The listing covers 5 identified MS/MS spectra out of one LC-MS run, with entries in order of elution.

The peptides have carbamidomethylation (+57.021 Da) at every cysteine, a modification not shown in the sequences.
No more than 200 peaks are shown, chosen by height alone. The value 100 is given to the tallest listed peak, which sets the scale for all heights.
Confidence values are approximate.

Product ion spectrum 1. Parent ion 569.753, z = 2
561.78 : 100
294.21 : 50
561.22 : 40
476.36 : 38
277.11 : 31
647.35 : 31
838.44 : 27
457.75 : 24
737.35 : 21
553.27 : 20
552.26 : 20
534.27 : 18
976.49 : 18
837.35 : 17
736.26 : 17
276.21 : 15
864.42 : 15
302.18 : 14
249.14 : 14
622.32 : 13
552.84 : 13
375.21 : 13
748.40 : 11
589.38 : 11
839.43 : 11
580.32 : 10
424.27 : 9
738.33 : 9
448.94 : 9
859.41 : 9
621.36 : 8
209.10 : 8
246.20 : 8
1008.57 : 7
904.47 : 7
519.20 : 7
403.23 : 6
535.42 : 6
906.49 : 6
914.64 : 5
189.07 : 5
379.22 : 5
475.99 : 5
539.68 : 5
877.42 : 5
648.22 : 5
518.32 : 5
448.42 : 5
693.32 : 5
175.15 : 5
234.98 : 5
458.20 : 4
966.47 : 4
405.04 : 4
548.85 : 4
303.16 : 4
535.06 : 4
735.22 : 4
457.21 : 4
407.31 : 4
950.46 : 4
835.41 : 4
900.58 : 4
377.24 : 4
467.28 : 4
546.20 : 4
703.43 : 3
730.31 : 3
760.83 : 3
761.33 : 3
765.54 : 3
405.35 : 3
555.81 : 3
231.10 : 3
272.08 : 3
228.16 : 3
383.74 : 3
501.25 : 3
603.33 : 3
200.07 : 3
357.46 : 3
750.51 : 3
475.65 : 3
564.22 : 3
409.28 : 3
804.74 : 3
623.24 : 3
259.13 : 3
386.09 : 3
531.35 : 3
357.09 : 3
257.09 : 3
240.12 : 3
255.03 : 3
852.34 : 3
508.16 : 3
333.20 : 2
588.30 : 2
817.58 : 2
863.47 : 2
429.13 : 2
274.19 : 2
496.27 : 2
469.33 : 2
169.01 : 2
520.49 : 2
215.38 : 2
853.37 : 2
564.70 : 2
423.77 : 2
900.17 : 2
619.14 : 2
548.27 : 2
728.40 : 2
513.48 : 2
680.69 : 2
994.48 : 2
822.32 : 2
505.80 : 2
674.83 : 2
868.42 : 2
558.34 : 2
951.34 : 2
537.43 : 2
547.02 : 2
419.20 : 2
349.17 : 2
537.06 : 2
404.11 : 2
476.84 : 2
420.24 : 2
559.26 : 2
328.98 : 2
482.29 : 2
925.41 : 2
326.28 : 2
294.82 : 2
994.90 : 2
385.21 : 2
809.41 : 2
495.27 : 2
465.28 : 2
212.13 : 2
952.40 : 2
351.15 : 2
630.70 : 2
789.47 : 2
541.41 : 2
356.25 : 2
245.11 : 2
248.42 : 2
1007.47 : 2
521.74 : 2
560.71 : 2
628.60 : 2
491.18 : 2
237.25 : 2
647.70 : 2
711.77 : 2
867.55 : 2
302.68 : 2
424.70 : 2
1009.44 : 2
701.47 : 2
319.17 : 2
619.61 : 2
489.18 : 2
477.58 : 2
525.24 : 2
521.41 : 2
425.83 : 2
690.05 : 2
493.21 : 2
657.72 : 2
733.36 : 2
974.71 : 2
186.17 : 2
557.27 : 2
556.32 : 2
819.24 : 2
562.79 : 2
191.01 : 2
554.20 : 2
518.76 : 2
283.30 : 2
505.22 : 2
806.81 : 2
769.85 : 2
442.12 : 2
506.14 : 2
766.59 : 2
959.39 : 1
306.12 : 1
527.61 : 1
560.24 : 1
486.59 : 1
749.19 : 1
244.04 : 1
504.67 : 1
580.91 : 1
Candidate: MGLTDSETER
Probability: 90%
Chemical formula: C44H75N13O20S
Intensity explained: 15%
Assignments: 175.15 = y1 | 189.07 = b2 | 274.19 = a3 | 302.18 = b3 | 375.21 = a4 | 403.23 = b4 | 404.11 = b4+i | 405.35 = y3 | 518.32 = b5 | 534.27 = y4 | 561.22 = prec-18^2 | 621.36 = y5 | 736.26 = y6 | 835.41 = b8 | 837.35 = y7 | 950.46 = y8 | 951.34 = y8+i

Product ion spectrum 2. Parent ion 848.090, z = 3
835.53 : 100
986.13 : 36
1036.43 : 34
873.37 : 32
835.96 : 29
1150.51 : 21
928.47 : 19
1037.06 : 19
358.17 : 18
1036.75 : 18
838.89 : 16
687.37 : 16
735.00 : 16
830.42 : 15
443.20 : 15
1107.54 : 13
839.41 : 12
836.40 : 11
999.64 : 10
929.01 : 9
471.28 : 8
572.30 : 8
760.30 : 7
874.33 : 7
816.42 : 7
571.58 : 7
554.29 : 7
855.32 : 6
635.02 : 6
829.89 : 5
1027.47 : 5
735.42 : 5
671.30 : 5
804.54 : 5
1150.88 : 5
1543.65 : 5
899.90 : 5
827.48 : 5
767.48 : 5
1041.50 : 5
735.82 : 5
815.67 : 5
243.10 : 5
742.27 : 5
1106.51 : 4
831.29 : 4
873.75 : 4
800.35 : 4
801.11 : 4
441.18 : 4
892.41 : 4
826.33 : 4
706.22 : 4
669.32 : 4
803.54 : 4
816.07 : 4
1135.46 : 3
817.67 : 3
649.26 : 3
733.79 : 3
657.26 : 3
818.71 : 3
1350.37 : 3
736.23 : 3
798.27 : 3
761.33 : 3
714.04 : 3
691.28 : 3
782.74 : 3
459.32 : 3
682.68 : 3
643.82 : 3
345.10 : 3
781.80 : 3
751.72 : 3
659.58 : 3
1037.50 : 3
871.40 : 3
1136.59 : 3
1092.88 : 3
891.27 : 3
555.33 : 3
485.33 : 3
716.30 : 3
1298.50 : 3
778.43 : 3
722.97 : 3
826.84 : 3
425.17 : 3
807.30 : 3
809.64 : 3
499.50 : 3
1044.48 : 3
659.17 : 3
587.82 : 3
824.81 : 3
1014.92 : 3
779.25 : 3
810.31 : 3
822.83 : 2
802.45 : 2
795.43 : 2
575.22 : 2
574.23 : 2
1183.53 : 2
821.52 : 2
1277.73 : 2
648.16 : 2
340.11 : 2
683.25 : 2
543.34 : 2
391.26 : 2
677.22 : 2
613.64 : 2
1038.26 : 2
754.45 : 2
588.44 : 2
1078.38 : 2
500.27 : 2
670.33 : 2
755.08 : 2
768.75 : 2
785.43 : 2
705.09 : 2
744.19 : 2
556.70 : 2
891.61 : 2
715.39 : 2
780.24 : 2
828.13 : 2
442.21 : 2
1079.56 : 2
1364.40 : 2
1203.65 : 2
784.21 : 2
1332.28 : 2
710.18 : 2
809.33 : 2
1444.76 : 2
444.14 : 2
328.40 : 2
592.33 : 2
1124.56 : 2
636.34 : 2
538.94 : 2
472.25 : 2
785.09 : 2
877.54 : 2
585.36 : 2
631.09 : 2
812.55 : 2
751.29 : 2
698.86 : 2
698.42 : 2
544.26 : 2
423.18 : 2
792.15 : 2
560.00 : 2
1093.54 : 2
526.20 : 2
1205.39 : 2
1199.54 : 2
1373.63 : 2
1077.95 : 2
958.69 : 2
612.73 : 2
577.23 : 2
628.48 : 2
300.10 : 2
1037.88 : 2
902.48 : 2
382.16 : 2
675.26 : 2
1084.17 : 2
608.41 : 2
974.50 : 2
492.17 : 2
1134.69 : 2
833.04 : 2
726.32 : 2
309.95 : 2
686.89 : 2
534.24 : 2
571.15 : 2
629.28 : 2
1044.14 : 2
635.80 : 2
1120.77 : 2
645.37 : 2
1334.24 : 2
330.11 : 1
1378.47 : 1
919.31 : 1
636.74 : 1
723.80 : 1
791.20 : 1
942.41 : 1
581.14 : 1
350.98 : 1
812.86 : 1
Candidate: IEDITDGEPAGASSAEPPKPPPPAAK
Probability: 90%
Chemical formula: C111H176N28O40
Intensity explained: 35%
Assignments: 243.10 = b2 | 358.17 = b3 | 471.28 = b4 | 472.25 = b4+i | 554.29 = b5-18 | 555.33 = b5-18+i | 572.30 = b5 | 669.32 = b6-18 | 687.37 = b6 or y14^2 | 835.53 = y18^2 | 873.37 = b8 | 928.47 = y20^2 | 986.13 = y21^2 | 999.64 = y10 | 1036.43 = y22^2 | 1041.50 = b10 | 1150.51 = y24^2 | 1543.65 = b16

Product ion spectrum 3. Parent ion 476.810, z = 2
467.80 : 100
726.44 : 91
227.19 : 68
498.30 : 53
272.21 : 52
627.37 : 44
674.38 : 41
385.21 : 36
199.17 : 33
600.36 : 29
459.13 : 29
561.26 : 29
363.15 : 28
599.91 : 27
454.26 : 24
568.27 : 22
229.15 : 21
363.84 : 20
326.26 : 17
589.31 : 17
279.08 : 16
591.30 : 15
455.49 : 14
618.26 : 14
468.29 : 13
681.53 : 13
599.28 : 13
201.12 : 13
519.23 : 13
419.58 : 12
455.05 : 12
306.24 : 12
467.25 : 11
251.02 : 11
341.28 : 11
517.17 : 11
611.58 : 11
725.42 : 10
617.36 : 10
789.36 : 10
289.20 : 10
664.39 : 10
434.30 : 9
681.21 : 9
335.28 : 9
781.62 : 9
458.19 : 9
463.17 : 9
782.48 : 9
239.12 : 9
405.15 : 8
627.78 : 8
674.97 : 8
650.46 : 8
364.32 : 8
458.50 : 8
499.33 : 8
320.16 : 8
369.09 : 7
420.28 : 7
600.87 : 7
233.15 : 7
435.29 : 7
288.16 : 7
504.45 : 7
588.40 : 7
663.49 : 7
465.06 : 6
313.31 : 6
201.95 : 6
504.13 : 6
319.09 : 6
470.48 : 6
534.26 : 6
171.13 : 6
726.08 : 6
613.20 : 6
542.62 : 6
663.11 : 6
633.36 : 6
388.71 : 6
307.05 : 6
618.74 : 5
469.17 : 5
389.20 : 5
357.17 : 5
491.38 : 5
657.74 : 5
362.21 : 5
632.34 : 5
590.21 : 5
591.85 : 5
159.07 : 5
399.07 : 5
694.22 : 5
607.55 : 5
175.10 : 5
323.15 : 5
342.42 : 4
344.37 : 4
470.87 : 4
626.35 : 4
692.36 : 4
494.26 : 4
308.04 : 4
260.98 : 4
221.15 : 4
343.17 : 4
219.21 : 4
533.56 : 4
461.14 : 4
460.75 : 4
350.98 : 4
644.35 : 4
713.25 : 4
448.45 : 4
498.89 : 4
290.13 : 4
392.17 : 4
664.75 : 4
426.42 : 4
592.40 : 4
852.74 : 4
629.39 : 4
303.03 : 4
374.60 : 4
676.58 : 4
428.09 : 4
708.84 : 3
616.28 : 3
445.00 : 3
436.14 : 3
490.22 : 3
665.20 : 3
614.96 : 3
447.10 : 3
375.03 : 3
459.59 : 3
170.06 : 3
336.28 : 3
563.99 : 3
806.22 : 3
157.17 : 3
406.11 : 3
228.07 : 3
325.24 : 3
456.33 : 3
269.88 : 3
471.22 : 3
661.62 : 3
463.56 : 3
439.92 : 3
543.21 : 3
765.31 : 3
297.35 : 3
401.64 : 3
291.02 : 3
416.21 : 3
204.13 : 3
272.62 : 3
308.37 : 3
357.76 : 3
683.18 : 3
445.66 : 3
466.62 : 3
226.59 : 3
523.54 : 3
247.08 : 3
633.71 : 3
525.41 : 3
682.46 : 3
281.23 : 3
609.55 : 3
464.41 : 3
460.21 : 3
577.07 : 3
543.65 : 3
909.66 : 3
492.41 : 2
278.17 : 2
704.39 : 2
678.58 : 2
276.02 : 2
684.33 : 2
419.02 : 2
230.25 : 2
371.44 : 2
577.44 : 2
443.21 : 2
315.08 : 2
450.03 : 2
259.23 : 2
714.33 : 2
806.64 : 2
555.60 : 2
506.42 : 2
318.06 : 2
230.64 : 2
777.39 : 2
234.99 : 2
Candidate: LLVELLPR
Probability: 99%
Chemical formula: C45H81N11O11
Intensity explained: 32%
Assignments: 175.10 = y1 | 199.17 = a2 | 227.19 = b2 | 272.21 = y2 | 326.26 = b3 | 363.84 = y6^2 | 385.21 = y3 | 467.80 = prec-18^2 | 498.30 = y4 | 568.27 = b5 | 627.37 = y5 | 681.53 = b6 | 682.46 = b6+i | 726.44 = y6

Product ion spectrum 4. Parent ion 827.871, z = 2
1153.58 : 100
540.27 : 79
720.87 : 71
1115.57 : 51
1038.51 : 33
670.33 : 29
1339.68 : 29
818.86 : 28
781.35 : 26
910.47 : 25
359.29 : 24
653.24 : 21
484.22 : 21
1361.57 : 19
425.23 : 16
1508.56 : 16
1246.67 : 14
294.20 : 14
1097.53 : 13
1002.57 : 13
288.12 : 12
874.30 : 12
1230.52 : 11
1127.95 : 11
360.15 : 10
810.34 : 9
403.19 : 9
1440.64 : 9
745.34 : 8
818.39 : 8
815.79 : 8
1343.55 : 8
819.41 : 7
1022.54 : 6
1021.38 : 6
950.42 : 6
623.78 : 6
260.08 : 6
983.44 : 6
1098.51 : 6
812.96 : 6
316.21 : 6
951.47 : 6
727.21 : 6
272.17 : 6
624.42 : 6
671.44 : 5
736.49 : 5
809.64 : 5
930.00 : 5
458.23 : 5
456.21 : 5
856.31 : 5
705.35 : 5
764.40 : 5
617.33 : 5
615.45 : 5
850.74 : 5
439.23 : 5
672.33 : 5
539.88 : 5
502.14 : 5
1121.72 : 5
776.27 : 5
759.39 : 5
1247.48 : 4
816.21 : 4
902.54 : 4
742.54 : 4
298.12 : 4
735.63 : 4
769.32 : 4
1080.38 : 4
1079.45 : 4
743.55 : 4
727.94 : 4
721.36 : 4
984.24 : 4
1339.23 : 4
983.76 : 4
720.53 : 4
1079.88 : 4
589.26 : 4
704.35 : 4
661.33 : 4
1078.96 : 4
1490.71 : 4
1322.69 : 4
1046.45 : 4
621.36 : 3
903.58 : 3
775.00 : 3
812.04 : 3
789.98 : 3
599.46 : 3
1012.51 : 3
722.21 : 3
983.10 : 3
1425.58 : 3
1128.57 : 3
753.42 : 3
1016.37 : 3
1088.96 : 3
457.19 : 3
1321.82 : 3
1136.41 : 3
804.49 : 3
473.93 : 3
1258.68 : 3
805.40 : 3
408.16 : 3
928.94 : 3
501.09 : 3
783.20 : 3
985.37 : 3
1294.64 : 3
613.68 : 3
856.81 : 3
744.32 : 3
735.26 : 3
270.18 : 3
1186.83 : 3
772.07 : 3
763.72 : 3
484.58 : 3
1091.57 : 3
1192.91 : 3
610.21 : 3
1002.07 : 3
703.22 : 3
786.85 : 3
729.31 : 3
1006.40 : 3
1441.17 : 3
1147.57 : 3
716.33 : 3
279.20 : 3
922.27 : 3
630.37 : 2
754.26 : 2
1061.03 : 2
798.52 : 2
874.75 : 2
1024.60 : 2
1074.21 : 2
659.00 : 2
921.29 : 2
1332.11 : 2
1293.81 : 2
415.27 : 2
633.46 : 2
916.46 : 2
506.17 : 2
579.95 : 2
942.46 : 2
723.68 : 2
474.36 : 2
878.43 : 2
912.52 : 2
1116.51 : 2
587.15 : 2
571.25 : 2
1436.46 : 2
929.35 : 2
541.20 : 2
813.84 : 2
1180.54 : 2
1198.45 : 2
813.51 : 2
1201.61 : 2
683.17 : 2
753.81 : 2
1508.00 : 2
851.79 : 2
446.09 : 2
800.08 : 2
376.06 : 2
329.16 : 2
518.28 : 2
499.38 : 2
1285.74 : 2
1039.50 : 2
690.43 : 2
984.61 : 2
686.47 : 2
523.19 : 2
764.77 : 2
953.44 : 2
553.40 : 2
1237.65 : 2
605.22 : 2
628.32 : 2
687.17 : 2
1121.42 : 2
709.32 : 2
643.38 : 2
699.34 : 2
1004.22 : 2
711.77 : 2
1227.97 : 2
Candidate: DVTWDQEQIDMFK
Probability: 99%
Chemical formula: C73H107N17O25S
Intensity explained: 53%
Assignments: 288.12 = a3 | 294.20 = y2 | 298.12 = b3-18 | 316.21 = b3 | 425.23 = y3 | 484.22 = b4-18 | 502.14 = b4 | 540.27 = y4 | 541.20 = y4+i | 617.33 = b5 | 653.24 = y5 | 670.33 = y10^2 | 720.87 = y11^2 | 745.34 = b6 | 781.35 = y6 | 818.86 = prec-18^2 | 856.31 = b7-18 | 874.30 = b7 | 910.47 = y7 | 1002.57 = b8 | 1038.51 = y8 | 1039.50 = y8+i | 1097.53 = b9-18 | 1115.57 = b9 | 1116.51 = b9+i | 1153.58 = y9 | 1230.52 = b10 | 1339.68 = y10 | 1343.55 = b11-18 | 1361.57 = b11 | 1440.64 = y11 | 1508.56 = b12

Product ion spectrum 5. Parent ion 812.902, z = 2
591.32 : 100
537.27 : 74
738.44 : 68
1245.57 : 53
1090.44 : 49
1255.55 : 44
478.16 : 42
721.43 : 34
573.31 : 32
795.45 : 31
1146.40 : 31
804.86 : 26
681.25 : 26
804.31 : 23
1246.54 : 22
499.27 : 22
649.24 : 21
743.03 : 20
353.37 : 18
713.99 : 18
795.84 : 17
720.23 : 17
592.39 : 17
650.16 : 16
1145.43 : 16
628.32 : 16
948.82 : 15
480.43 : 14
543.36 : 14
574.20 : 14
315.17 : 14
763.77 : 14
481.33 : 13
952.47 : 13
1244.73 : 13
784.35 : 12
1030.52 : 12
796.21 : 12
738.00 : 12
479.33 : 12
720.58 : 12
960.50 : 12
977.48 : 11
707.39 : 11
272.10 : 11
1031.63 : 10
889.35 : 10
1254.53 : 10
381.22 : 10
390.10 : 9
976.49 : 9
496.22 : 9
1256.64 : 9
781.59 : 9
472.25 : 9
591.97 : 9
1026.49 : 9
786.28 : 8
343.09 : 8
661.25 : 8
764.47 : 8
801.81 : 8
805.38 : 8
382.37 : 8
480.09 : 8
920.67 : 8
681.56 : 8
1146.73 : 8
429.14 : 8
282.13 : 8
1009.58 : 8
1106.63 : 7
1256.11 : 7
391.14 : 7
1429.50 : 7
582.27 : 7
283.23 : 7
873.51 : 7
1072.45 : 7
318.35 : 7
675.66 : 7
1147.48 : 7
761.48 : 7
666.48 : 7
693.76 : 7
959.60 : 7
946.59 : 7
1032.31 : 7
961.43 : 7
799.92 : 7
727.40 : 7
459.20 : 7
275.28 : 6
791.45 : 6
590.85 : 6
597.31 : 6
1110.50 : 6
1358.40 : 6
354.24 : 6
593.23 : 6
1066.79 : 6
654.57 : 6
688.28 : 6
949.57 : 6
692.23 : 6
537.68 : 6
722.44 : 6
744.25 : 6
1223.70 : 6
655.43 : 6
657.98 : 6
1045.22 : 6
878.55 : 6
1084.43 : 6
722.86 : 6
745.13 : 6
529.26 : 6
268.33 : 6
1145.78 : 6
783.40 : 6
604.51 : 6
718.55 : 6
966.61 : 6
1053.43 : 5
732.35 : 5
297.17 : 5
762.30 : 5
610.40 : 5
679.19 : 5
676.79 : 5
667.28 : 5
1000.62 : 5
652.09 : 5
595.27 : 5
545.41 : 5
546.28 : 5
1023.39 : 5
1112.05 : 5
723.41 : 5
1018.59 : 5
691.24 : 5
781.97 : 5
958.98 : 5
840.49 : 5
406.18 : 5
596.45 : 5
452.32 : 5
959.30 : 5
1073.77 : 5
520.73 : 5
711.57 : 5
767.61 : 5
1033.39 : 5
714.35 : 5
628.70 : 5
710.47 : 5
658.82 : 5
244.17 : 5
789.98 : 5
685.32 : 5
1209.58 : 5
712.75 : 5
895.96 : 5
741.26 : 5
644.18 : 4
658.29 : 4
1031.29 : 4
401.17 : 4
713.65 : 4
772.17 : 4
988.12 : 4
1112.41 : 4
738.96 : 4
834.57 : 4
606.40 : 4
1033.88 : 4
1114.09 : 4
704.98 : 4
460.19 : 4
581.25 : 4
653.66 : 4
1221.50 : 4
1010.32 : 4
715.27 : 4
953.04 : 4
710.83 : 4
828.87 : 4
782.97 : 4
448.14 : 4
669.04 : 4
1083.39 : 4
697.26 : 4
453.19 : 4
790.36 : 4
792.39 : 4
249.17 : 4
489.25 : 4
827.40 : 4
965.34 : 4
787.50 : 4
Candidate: VPAIVDAFYGGEMGAK
Probability: 99%
Chemical formula: C74H113N17O22S
Intensity explained: 12%
Assignments: 381.22 = b4 | 406.18 = y4 | 452.32 = a5 | 480.43 = b5 or y9^2 | 573.31 = y11^2 | 595.27 = b6 | 649.24 = y7 | 666.48 = b7 | 795.45 = b8-18 | 976.49 = b9 | 1030.52 = y10 | 1072.45 = b11-18 | 1090.44 = b11 | 1145.43 = y11 | 1244.73 = y12

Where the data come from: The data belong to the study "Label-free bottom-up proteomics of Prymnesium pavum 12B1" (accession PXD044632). The material is from Prymnesium parvum. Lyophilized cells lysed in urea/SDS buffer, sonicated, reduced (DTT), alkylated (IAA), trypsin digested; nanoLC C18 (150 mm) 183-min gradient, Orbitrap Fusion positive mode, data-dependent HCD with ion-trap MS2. Digestion was done with trypsin. The peptide ions were fragmented by CID; the mass spectrometer was Orbitrap Fusion. Fragments were measured at unit resolution, so match them within 0.5 m/z.